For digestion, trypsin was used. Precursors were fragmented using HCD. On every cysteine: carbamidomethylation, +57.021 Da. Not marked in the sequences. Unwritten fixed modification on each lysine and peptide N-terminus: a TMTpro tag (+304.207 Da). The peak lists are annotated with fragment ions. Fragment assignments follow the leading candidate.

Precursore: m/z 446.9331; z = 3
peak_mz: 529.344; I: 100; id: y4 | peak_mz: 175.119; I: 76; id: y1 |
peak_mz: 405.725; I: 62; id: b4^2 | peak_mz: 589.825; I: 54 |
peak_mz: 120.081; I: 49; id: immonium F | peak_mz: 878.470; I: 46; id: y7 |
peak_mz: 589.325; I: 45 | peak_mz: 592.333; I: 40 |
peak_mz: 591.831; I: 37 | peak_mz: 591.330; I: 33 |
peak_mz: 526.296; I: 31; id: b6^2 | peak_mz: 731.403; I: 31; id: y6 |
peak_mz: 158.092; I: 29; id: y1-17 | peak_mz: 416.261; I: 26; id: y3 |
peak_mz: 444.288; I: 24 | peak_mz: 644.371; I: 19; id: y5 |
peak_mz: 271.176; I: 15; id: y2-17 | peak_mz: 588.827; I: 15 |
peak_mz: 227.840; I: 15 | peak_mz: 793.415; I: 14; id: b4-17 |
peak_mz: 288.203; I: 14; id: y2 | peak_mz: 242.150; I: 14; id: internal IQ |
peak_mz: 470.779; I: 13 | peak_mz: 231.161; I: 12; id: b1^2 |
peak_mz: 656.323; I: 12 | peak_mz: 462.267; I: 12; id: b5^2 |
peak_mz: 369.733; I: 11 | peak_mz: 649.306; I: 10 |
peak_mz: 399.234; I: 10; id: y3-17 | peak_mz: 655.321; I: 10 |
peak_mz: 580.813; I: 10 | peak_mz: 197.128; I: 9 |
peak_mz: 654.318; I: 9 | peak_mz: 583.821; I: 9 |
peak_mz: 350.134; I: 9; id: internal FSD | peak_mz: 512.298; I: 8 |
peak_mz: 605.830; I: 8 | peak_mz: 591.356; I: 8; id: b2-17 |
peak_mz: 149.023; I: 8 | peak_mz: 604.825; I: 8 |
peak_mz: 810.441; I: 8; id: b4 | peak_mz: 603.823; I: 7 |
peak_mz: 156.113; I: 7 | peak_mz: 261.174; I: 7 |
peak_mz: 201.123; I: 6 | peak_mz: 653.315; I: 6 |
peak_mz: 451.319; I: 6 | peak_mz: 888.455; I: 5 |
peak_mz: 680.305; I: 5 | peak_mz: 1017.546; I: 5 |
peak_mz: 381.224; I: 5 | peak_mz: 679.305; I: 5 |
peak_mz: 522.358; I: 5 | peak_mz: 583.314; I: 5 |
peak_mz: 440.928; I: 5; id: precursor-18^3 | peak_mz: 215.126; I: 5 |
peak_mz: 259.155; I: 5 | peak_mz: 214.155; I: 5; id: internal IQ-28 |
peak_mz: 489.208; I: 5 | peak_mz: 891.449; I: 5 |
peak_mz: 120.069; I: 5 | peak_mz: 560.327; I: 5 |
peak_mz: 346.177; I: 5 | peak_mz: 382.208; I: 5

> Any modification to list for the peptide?
None to report.

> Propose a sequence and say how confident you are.
RFSDIQIR
Posterior probability: 99%